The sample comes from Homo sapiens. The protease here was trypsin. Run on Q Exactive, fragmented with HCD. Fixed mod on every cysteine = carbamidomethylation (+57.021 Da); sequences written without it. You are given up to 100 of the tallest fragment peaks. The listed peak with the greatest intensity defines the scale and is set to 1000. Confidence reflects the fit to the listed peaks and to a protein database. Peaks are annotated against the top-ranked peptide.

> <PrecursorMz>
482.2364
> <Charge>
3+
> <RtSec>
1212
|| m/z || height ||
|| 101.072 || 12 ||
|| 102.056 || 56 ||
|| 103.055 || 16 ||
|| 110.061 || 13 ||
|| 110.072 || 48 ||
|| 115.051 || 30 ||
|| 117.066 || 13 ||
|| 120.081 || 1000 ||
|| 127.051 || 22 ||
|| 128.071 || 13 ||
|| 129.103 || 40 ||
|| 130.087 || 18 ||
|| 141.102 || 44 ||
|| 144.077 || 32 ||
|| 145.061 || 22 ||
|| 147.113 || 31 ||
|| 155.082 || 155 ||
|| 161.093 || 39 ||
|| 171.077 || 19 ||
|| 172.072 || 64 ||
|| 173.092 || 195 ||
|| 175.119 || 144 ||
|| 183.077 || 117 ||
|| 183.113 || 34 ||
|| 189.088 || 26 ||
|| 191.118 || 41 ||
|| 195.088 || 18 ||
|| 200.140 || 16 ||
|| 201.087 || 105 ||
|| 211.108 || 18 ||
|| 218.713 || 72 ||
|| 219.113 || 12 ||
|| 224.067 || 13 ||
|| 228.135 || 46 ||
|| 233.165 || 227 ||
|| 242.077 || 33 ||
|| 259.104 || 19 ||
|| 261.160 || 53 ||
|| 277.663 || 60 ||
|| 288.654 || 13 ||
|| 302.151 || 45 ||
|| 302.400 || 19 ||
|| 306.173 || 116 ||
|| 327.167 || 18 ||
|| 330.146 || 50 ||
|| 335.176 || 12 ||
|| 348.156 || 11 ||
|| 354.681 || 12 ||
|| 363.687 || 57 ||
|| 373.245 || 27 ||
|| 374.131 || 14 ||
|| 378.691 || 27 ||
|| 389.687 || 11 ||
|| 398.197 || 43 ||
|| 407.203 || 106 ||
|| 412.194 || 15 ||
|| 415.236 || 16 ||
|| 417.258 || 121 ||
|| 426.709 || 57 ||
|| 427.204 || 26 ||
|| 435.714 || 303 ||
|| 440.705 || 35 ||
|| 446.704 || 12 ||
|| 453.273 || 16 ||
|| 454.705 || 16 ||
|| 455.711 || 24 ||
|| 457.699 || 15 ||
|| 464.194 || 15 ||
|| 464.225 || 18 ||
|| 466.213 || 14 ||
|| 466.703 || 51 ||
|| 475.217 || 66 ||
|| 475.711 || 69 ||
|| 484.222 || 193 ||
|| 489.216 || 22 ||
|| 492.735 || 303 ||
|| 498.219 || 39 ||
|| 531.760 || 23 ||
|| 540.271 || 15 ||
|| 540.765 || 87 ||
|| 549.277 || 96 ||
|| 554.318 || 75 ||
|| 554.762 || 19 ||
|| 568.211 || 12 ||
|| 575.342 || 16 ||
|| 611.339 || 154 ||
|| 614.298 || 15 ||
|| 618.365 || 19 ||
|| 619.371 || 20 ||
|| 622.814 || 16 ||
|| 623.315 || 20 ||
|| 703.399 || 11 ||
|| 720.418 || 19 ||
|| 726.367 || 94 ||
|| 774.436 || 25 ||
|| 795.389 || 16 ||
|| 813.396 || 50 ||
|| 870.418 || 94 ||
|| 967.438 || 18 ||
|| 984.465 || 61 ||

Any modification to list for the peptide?
Yes, the peptide is modified: a diglycine remnant of ubiquitin on K11.

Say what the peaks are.
175.12: y1 +R; 417.26: y2 +K(gg); 554.32: y3 +H; 277.66: y3^2; 611.34: y4 +G; 306.17: y4^2; 726.37: y5 +D; 363.69: y5^2; 813.40: y6 +S; 407.20: y6^2; 870.42: y7 +G; 435.71: y7^2; 984.47: y8 +N; 492.74: y8^2; 549.28: y9^2 +L; 622.81: y10^2 +F; 201.09: b2 +EA; 348.16: b3 +F; 354.68: y5-H2O^2; 795.39: y6-H2O; 398.20: y6-H2O^2; 426.71: y7-H2O^2; 427.20: y7-NH3^2; 967.44: y8-NH3; 484.22: y8-NH3^2; 540.27: y9-H2O^2; 540.77: y9-NH3^2; 183.08: b2-H2O; 330.15: b3-H2O; 614.30: b6-H2O; 102.06: a1; 173.09: a2; 117.07: int(GS-CO); 127.05: int(GS-H2O); 144.08: int(NG-CO); 145.06: int(GS); 172.07: int(NG); 191.12: int(AF-CO); 195.09: int(GH); 200.14: int(LN-CO); 219.11: int(AF); 228.14: int(LN); 233.17: int(FL-CO); 259.10: int(NGS); 261.16: int(FL); 374.13: int(NGSD); 110.07: immonium H; 120.08: immonium F; 623.32: y10^2 M+1

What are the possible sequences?
- EAFLNGSDGHK(gg)R - near certain, 99%

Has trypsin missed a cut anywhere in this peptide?
None present.

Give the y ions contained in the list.
y1, y2, y3, y4, y5, y6, y7, y8, y9 and y10.

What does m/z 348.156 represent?
The annotation at m/z 348.156 is b3, which stands for the first 3 residues (EAF), charge 1+.

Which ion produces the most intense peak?
That's immonium F at m/z 120.081, in other words the immonium ion of phenylalanine.